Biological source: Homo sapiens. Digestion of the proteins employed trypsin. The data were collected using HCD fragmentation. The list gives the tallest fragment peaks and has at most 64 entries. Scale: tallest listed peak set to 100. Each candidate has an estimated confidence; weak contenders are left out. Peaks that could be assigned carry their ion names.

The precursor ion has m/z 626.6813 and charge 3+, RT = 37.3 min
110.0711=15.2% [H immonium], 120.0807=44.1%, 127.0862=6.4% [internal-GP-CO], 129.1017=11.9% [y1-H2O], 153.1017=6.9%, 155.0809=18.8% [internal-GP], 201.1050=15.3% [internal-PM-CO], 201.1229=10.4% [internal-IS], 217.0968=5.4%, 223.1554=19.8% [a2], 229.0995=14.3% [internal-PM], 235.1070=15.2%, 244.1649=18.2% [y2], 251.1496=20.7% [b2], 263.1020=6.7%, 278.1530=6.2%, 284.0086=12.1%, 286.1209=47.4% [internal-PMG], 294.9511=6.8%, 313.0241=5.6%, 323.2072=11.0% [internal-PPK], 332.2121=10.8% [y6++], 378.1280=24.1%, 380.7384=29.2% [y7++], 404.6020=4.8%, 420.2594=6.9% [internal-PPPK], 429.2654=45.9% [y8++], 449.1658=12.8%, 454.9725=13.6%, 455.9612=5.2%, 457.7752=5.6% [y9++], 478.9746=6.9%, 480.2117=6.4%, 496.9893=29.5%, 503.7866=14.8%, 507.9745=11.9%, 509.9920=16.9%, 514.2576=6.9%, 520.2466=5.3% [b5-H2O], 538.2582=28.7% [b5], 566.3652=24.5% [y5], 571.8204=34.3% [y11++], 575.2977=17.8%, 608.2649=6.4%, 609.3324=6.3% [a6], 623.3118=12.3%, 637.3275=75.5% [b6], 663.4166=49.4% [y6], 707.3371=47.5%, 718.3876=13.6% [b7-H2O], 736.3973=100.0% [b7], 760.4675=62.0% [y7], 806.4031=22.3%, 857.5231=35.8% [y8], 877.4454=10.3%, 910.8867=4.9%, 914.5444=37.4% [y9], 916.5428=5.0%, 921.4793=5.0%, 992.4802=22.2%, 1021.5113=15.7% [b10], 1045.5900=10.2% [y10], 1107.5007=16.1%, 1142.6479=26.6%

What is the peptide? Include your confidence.
HISAEVVPMGPPPPPKPK, probability 99%

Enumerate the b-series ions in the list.
b2, b5, b6, b7 and b10.

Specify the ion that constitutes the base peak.
Assignment for m/z 736.3973: b7, i.e. the first 7 residues (HISAEVV), charge 1+.